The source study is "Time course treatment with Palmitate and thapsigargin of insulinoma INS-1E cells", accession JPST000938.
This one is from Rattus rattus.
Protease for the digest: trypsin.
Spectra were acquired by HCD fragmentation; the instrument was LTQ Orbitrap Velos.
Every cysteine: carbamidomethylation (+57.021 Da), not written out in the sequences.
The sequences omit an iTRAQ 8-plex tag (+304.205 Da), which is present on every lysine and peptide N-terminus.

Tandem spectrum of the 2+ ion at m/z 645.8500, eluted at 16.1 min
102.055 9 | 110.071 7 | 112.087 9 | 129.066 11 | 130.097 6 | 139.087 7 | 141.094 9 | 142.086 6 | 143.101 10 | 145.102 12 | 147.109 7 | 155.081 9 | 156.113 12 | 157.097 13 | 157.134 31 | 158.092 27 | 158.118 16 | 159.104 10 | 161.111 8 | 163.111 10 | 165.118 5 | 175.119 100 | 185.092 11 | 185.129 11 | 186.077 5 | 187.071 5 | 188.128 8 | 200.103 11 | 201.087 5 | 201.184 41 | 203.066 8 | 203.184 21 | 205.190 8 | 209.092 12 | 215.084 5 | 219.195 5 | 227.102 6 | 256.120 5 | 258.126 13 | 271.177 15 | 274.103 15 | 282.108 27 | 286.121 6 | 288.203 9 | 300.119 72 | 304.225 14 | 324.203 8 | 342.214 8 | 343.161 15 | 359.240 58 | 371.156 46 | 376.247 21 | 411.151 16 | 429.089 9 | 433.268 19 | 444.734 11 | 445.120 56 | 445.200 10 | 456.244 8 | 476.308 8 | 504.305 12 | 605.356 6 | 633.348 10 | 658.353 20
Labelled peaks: 102.055 [imm. E], 112.087 [imm. R-NH3], 158.092 [y1-NH3], 175.119 [y1], 271.177 [y2-NH3], 274.103 [internal SDA], 282.108 [internal PSD-H2O], 288.203 [y2], 300.119 [internal PSD], 342.214 [y3-NH3], 359.240 [y3], 371.156 [internal PSDA], 376.247 [b1], 433.268 [b2], 476.308 [a3], 504.305 [b3], 605.356 [a4], 633.348 [b4], 658.353 [y6]
Rank 1: AGAEPSDAIR (prob. 0.99)
PTMs: only the fixed ones | Chemical formula: C47[13C]7H91N16[15N]O19 | Calculated monoisotopic mass: 1289.6882 Da | Precursor error: -2.2 ppm | Bonds covered: 7 of 9 | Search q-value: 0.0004 | Observed mass: 1289.685 Da | Order taken from the database: P5-D7